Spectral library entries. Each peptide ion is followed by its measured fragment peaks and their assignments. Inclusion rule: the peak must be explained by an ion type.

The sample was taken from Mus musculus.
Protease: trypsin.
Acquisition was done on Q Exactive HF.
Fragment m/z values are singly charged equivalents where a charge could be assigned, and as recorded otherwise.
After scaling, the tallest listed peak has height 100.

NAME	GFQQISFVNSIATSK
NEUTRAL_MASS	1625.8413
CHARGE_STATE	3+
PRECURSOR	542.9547
#mass/charge	height	Ion
147.11	25	y1
177.10	37	a2
205.10	19	b2
216.13	6	y2-H2O
234.14	23	y2
315.17	7	internal NSI
333.15	14	b3
335.19	31	y3
386.20	3	internal NSIA
388.22	6	y4-H2O
406.23	52	y4
461.22	8	b4
519.31	24	y5
574.30	12	b5
606.35	45	y6
702.38	6	y7-H2O
703.37	19	y7-NH3
720.39	100	y7
790.39	5	b7-H2O
802.43	3	y8-NH3
819.46	24	y8
889.46	3	b8-H2O
1053.55	5	y10
ID confidence: confident, 99%